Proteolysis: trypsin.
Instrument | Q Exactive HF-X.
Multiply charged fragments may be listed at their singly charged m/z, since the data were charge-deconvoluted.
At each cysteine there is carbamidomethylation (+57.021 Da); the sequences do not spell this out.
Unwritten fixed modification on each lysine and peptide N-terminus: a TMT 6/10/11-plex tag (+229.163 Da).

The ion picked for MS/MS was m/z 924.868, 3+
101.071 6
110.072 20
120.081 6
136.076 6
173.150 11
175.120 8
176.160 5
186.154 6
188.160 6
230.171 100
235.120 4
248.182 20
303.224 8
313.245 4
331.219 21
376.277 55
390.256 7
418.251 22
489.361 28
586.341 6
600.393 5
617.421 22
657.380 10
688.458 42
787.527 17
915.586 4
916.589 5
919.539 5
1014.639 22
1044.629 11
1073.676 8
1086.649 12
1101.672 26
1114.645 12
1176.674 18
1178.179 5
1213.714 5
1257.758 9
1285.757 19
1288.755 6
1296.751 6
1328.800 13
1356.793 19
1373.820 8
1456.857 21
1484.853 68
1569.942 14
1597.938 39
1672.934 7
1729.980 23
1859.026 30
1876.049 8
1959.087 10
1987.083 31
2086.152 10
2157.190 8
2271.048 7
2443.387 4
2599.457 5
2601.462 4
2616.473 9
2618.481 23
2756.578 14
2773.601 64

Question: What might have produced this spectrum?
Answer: TSPAAKSPSAQLMEQVAQLK
Est. probability: 99%

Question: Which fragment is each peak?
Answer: Imm-Q (101.071), tag ion (230.171), a(1) (303.224), b(1) (331.219), y(1) (376.277), a(2) (390.256), b(2) (418.251), y(2) (489.361), b(4) (586.341), y(3)-NH3 (600.393), y(3) (617.421), b(5) (657.380), y(4) (688.458), y(5) (787.527), y(6) (915.586), b(6) (1014.639), y(7) (1044.629), a(7) (1073.676), b(7) (1101.672), y(18)^2 (1178.179), a(9) (1257.758), b(9) (1285.757), y(9) (1288.755), a(10) (1328.800), b(10) (1356.793), a(11) (1456.857), b(11) (1484.853), a(12) (1569.942), b(12) (1597.938)